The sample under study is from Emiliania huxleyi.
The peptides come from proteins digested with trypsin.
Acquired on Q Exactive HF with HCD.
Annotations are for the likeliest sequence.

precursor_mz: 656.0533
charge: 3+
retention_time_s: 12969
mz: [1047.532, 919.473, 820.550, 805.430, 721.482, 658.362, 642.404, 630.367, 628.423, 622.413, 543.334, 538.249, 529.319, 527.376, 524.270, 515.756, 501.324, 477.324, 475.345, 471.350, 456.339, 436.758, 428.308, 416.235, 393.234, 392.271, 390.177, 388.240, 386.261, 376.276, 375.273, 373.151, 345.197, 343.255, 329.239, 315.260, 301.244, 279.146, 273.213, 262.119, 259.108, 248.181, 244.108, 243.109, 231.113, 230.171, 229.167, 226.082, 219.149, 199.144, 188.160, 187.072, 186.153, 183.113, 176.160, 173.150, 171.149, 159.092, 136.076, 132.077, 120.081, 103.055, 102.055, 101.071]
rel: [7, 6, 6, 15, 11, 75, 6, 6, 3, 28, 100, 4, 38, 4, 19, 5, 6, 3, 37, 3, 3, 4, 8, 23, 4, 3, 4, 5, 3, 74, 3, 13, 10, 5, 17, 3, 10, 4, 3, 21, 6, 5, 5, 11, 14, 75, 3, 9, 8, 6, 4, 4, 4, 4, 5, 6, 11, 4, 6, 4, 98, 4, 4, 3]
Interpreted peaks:
- 101.071: Imm-Q
- 102.055: Imm-E
- 120.081: Imm-F
- 171.149: int. VV-CO
- 199.144: int. VV
- 230.171: tag ion
- 243.109: int. NQ
- 262.119: int. FN
- 345.197: b1
- 376.276: y1
- 388.240: a2
- 390.177: int. FNQ
- 416.235: b2
- 475.345: y2
- 501.324: a3
- 529.319: b3
- 622.413: y3
- 630.367: a4
- 658.362: b4
- 721.482: y4
- 805.430: b5
- 820.550: y5
- 919.473: b6
- 1047.532: b7
ID: (+229.16)-DALEFNQVVVFVK(+229.16)
How sure: high
Could also be: none
Modified residues: a TMT 6/10/11-plex tag on the N-terminus and a TMT 6/10/11-plex tag on K13
Cleavage: one end was not made by the enzyme